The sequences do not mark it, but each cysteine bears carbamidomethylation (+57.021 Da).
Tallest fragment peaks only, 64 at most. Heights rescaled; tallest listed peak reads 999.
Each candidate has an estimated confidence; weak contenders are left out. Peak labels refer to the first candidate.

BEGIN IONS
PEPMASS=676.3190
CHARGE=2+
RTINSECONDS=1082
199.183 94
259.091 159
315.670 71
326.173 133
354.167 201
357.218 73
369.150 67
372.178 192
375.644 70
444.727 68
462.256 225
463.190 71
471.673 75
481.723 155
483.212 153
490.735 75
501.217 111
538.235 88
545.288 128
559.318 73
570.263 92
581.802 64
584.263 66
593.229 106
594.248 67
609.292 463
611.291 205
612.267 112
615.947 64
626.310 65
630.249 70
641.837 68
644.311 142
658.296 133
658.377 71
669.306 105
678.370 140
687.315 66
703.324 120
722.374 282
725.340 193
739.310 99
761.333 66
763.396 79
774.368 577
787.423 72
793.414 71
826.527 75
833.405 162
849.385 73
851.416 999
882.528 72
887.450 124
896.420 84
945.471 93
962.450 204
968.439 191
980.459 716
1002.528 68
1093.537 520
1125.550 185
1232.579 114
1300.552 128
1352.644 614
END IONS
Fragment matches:
ion	m/z
b2	259.091
b3-H2O	354.167
y3-H2O	357.218
b3	372.178
y4	462.256
y8-H2O++	481.723
b4-H2O	483.212
y8++	490.735
b4	501.217
y5-CH4SO	545.288
y5	609.292
y6-CH4SO	658.377
y6	722.374
b6-H2O	725.340
y7-CH4SO	787.423
y7-H2O	833.405
y7	851.416
y8-H2O	962.450
y8	980.459
y9	1093.537
Best match: EELEELM[Oxidation]SDIK, probability 0.99
Elemental formula: C56H94N12O24S
Calculated monoisotopic mass: 1350.6225 Da
Precursor mass error: +0.7 ppm
Bond coverage: 6 of 10
Protein: Syntaxin-1A (Stx1a, O35526)
Location: 73-83
Organism: Mus musculus
Observed mass: 1350.623 Da
Order not fixed by the main ion series: S8-K11

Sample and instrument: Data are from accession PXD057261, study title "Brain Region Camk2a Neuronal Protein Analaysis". The sample analysed here came from Mus musculus. The digesting enzyme was trypsin. Data were collected on timsTOF Pro.